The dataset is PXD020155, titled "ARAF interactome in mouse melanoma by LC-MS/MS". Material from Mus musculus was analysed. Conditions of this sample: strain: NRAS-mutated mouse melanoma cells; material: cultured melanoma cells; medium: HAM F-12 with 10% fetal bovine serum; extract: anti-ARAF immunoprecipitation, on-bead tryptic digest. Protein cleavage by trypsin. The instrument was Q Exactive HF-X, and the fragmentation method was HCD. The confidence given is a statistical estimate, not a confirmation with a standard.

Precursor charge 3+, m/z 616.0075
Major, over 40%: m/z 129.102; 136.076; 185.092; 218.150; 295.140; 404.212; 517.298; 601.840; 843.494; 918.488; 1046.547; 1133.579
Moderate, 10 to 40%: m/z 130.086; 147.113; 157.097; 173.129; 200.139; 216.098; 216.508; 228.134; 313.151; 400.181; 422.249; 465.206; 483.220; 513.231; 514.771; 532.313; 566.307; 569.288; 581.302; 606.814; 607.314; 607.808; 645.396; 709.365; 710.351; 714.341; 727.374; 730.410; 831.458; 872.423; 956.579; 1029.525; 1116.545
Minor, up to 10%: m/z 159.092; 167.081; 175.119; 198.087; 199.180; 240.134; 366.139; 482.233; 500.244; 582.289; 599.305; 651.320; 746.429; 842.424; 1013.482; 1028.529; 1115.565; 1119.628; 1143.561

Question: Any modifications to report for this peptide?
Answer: No modification to report.

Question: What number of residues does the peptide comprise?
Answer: The peptide is 16 residues long.

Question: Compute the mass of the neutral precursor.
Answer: Subtract 1.00728 from the m/z and multiply the result by 3: 1845.001 Da.

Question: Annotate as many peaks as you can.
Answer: y7 at 843.494, Y immonium at 136.076, y1-H2O at 129.102, y1 at 147.113, y7^2+ at 422.249, b7-H2O at 709.365, y1-NH3 at 130.086, y5 at 645.396, b7 at 727.374, y8 at 956.579, b7-NH3 at 710.351, b8-H2O at 872.423, y4 at 532.313, b5-NH3 at 483.220, b6-H2O at 581.302, y9 at 1119.628, b5-H2O at 482.233, b6-NH3 at 582.289, b6 at 599.305, y6 at 746.429, b5 at 500.244

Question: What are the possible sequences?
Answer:
1. QNGTVVQYLPTLQEKK | 99%

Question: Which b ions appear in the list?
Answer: b5, b6 and b7.

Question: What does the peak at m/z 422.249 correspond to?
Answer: The peak at m/z 422.249 is assigned to y7^2+, which represents the last 7 residues (PTLQEKK), charge 2+.

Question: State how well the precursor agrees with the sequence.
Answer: Theoretical m/z = 616.0071, thus error = +0.6 ppm.

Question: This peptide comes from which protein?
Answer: Nuclear pore complex protein Nup214 (Nup214, Q80U93), residues 212 to 227.